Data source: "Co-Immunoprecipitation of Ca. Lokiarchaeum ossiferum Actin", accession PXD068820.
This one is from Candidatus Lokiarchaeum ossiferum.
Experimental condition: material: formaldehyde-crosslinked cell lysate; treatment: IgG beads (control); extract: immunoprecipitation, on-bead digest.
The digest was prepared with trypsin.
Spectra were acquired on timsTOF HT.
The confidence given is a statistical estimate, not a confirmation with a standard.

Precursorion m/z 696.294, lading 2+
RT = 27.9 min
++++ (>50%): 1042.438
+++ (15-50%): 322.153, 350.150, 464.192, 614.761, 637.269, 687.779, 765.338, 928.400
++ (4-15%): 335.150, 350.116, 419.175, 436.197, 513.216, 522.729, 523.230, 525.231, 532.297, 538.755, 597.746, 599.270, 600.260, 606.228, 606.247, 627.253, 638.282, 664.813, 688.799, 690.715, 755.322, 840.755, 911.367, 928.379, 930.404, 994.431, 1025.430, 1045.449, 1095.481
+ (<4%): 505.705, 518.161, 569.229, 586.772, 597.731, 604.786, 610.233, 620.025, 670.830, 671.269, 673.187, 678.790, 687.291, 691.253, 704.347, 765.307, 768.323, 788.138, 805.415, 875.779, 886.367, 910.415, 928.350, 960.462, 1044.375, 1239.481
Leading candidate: YWNYQNSTC[+57.0215]R
Probability correct: 0.99
Mods: carbamidomethylation on C9 | Molecular formula: C60H82N18O19S | Calculated mass: 1390.5724 Da | Matched intensity: 69% | Peptide ends: one end was not made by the enzyme | Residues the ladder does not order: C9-R10
Explained peaks: 322.153 a2, 335.150 y2, 350.150 b2, 419.175 y3-NH3, 436.197 y3, 464.192 b3, 513.216 y8-NH3++, 523.230 y4, 606.247 y9-NH3++, 610.233 b4-NH3, 614.761 y9++, 627.253 b4, 637.269 y5, 687.291 precursor-H2O++, 687.779 precursor-NH3++, 755.322 b5, 765.338 y6, 911.367 y7-NH3, 928.400 y7, 1042.438 y8